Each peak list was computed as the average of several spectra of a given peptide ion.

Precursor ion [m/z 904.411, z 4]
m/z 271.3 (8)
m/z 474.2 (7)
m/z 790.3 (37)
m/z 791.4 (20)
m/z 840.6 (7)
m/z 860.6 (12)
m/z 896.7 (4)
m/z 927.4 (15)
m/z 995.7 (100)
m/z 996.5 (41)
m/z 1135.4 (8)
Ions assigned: y7 = 790.3, y8 = 927.4, y17^2 = 995.7, b4-H2O = 474.2, b17-H2O^2 = 896.7, y7 13C = 791.4
Possible sequences: {"YLSQAGAGLMELDYLPSDKVYEDEHPNDDSSR": "tentative, 60%", "another sequence or form": "tentative, 40%"}

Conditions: Derived from Escherichia coli. Precursors were fragmented using HCD. Low-resolution MS/MS; allow 0.5 m/z on fragment masses.